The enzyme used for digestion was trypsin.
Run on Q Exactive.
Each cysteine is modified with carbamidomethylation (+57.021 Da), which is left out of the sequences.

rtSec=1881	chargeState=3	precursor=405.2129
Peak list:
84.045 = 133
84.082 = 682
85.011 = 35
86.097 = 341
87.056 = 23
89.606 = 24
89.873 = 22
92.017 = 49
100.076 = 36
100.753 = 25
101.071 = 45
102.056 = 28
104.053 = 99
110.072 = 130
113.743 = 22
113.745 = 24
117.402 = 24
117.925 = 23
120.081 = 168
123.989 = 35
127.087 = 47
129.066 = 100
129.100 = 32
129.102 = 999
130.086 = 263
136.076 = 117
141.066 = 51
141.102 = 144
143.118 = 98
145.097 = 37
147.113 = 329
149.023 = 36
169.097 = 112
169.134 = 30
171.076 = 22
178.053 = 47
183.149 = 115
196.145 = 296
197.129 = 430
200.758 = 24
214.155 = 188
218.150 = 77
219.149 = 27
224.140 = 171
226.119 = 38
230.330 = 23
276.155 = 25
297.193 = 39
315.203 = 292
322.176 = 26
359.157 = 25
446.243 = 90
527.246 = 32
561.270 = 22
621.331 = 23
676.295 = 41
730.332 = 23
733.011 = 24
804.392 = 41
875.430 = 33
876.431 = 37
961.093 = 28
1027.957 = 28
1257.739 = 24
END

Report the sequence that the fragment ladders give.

The precursor has m/z 405.2129 and charge 3+, which gives a neutral mass of 1212.617 Da.

y fragments, read from the C-terminus, starting with one water and one proton (19.018):
y1 147.113: +128.095 = K
y2 218.150: +71.037 = A
y3 315.203: +97.053 = P
y4 446.243: +131.040 = M
y5 561.270: +115.027 = D
y6 676.295: +115.025 = D
y7 804.392: +128.097 = K
y8 875.430: +71.038 = A
End of the y ladder to MH+: 338.19 = residues left unassigned

Result: [338.19 Da]AKDDMPAK, incomplete where a mass is shown.

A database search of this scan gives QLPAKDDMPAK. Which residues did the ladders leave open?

QLP accounts for the 338.19 gap (calc. 338.195).
Peptide mass: 1212.617 Da (calculated).

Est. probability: 99%
Matched peaks:
y1	147.113
y2	218.150
y3	315.203
y4	446.243
y5	561.270
y6	676.295
y7	804.392
y8	875.430
y1-H2O	129.102
y1-NH3	130.086
y3-H2O	297.193
b2-H2O	224.140
b3-NH3	322.176
a1	101.071
a2	214.155
int. KDD	359.157
int. PAKDD	527.246
Imm-Q-NH3	84.045
Imm-K-NH3	84.082
Imm-L/I	86.097
Imm-M	104.053
y8 iso1	876.431